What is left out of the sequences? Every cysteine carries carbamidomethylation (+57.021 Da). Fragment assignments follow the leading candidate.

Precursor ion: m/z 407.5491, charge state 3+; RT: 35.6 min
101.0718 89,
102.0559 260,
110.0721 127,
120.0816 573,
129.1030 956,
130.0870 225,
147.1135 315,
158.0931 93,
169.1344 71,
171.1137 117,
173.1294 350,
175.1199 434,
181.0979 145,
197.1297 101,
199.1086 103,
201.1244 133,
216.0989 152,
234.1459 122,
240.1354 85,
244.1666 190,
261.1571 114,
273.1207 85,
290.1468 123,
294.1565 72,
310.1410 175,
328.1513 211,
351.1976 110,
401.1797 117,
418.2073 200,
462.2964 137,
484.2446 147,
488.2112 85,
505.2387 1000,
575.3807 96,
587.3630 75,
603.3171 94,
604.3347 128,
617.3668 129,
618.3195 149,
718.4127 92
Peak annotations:
175.1199 y1 +R
290.1468 y2 +D
418.2073 y3 +Q
505.2387 y4 +S
618.3195 y5 +I
603.3171 b5
158.0931 y1-NH3
273.1207 y2-NH3
401.1797 y3-NH3
488.2112 y4-NH3
310.1410 int. PTE-H2O
328.1513 int. PTE
101.0718 imm Q
102.0559 imm E
120.0816 imm F
Assignment: FKPTEISQDR
Conf.: firm
PTMs: none | Monoisotopic mass: 1219.6197 Da | Matched intensity: 46% | Backbone bonds with an ion: 5 of 9 | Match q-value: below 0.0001 | Organism: Candida albicans | Measured neutral mass: 1219.625 Da | Residues whose order the peaks leave open: F1-E5

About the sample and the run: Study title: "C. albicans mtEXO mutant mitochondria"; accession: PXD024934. This one is from Candida albicans. Sample conditions: material: isolated mitochondria; extract: FASP trypsin digest. The peptides come from proteins digested with trypsin. Instrument: LTQ Orbitrap Elite; fragmentation: HCD.